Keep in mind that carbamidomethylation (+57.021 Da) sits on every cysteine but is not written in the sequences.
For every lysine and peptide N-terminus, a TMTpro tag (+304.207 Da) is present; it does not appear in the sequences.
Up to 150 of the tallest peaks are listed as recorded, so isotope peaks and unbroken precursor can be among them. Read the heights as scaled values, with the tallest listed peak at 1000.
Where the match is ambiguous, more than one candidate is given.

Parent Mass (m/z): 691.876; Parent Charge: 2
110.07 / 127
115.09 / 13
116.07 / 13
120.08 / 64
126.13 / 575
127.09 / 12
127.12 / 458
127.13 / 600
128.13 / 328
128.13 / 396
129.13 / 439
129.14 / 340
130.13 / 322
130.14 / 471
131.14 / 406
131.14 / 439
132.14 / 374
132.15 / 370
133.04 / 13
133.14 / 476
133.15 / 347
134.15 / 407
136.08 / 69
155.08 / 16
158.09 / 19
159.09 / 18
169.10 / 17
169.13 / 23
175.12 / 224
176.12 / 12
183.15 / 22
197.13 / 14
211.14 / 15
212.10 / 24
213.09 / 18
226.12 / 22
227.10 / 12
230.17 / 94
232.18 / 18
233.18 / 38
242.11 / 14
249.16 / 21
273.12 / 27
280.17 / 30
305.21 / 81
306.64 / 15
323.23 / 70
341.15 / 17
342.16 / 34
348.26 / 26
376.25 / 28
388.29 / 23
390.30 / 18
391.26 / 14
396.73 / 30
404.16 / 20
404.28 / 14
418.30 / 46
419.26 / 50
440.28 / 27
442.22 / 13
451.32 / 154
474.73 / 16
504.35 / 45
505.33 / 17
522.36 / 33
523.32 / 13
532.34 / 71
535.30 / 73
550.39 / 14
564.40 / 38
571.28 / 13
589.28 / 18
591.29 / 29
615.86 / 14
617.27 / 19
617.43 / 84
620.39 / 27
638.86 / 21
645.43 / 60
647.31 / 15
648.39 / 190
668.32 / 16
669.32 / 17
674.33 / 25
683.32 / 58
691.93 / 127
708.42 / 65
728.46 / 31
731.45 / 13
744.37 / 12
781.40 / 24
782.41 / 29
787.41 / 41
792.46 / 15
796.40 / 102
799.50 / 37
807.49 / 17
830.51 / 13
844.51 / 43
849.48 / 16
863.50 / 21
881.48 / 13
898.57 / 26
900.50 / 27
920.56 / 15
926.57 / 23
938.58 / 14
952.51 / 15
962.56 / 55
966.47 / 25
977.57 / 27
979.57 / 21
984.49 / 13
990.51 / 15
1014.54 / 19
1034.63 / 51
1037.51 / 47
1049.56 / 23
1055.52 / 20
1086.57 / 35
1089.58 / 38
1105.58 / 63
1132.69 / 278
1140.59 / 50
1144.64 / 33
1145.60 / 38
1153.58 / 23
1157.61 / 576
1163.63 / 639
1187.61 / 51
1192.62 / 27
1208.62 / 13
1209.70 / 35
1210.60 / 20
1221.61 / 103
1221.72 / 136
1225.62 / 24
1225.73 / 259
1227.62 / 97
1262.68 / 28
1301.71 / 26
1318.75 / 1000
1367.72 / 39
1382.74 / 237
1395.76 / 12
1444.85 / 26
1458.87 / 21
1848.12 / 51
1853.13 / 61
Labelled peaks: y1 (175.12); y5 (591.29); b1 (419.26); b2 (532.34); b3 (645.43); b4 (792.46); b5 (863.50); b6 (962.56); b8 (1208.62); y1-NH3 (158.09); y2-NH3 (273.12); y3-NH3 (404.16); y6-CH4SO (674.33); y7-CH4SO (787.41); y8-CH4SO (900.50); b4-CH4SO (728.46); b5-CH4SO (799.50); b6-CH4SO (898.57); b8-CH4SO (1144.64); a1 (391.26); a2 (504.35); a3 (617.43); precursor (1382.74); whole tag (305.21); tag reporter (126.13); tag reporter (127.12); tag reporter (127.13); tag reporter (128.13); tag reporter (128.13); tag reporter (129.13); tag reporter (129.14); tag reporter (130.13); tag reporter (130.14); tag reporter (131.14); tag reporter (131.14); tag reporter (132.14); tag reporter (132.15); tag reporter (133.14); tag reporter (133.15); tag reporter (134.15); y1 iso1 (176.12)
Likeliest peptide: NIIM[Oxidation]AVMDR [90%]
Molecular formula: C52[13C]7H104N14[15N]2O17S2
Calculated monoisotopic mass: 1381.7382 Da
Bond coverage: 7 of 8
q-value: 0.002
Measured neutral mass: 1381.737 Da

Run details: Source organism: Rattus norvegicus. Sample details: material: hippocampus; time: young adult (8 weeks old at start); tmt mix: ethanol gavage and water gavage rats; fraction: 8. Digestion of the proteins employed trypsin. For these measurements the instrument was Q Exactive HF.